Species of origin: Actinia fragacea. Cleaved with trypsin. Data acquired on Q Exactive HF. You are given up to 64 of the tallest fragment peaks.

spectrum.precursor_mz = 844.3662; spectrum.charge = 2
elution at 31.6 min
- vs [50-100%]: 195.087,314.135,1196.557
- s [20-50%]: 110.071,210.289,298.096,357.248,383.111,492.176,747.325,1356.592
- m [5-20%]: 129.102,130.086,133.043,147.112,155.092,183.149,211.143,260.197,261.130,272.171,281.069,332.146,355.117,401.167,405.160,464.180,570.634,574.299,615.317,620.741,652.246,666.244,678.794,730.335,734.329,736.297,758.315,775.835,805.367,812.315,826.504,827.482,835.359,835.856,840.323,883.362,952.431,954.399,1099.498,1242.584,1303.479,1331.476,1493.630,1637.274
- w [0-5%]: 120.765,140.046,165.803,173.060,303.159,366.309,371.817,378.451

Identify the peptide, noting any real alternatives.
HGHC(cam)PFFAC(cam)GC(cam)PLK (confidence 0.99)

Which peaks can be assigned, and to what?
  1196.557 y10
  314.135 b3-18
  195.087 b2
  1356.592 y11
  298.096 internal HC(cam)
  357.248 y3
  110.071 Imm-H
  492.176 b4
  747.325 y12^2
  1331.476 b11
  835.856 p-17^2
  775.835 y13^2
  355.117 internal GHC(cam)
  805.367 y7
  183.149 internal PL-28
  129.102 y1-18
  332.146 b3
  952.431 y8
  1493.630 y12
  835.359 p-18^2
  574.299 y5
  147.112 y1
  883.362 b7
  734.329 y6
  464.180 a4
  211.143 internal PL
  736.297 b6
  954.399 b8
  666.244 b11^2
  1099.498 y9
  678.794 y11^2
  133.043 Imm-C(cam)
  1303.479 a11
  130.086 y1-17
  260.197 y2
  405.160 internal C(cam)PF

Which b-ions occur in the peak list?
b2, b3, b4, b6, b7, b8 and b11.

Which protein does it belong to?
Uncharacterized protein LOC116290938 (LOC116290938, A0A6P8HMQ5, Actinia tenebrosa), residues 542 to 555; it is shared, with other genes numbering 1.

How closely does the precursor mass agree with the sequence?
Taking 844.3682 as the calculated m/z, the error equals -2.3 ppm.